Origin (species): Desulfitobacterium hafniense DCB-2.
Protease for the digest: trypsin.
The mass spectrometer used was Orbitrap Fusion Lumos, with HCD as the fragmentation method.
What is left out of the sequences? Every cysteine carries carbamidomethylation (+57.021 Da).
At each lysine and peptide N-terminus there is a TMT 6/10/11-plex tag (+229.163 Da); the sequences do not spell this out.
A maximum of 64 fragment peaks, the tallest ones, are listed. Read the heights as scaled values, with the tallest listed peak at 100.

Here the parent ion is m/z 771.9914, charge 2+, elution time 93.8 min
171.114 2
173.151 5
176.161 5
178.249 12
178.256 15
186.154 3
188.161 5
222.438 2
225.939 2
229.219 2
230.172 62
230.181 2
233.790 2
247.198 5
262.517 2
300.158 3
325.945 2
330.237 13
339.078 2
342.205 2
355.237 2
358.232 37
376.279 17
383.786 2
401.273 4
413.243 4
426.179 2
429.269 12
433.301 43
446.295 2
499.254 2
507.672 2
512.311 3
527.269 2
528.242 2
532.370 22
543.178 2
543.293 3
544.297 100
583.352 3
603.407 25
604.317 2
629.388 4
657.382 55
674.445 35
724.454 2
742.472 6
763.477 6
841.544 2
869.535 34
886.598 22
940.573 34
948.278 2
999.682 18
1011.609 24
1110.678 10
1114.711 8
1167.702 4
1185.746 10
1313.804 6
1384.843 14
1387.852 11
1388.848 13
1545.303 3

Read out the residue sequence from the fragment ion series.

The precursor is at m/z 771.9914, its charge is 2+, and its neutral mass is 1541.968 Da.

y ladder from the C-terminus, baseline water + proton = 19.018:
y1 376.279: +357.261 = K(+229.16)
y2 433.301: +57.022 = G
y3 532.370: +99.069 = V
y4 603.407: +71.037 = A
y5 674.445: +71.038 = A
y7 886.598: +212.153 = a gap, perhaps L/I + V
y8 999.682: +113.084 = L/I
y9 1114.711: +115.029 = D
y10 1185.746: +71.035 = A
From the last y ion to the intact peptide (MH+): 357.23 = Q with the terminal +229.16

Reading from the N-terminal end, the b series starts at a proton (1.007):
b1 358.232: +357.225 = Q with the terminal +229.16
b2 429.269: +71.037 = A
b3 544.297: +115.028 = D
b4 657.382: +113.085 = L/I
b6 869.535: +212.153 = a gap, perhaps L/I + V
b7 940.573: +71.038 = A
b8 1011.609: +71.036 = A
b9 1110.678: +99.069 = V
b10 1167.702: +57.024 = G
MH+ - H2O - last b ion: 357.26 = K(+229.16)

Together the steps give QADL<212.153>AAVGK, with each open stretch written as its mass. L stands for leucine or isoleucine, which have the same mass.

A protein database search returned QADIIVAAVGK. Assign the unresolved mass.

Gap 212.153 -> IV (212.152)
Its calculated mass is 1541.955 Da, and the precursor gives 1541.968.

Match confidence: 0.99
Explained peaks:
- 171.114: int(VA)
- 230.172: cleaved tag
- 300.158: int(ADI)
- 330.237: a1
- 342.205: int(DII)
- 355.237: int(IVAA)
- 358.232: b1
- 376.279: y1
- 401.273: a2
- 413.243: int(ADII)
- 429.269: b2
- 433.301: y2
- 527.269: b3-NH3
- 532.370: y3
- 544.297: b3
- 603.407: y4
- 629.388: a4
- 657.382: b4
- 674.445: y5
- 763.477: precursor-NH3++
- 841.544: a6
- 869.535: b6
- 886.598: y7
- 940.573: b7
- 999.682: y8
- 1011.609: b8
- 1110.678: b9
- 1114.711: y9
- 1167.702: b10
- 1185.746: y10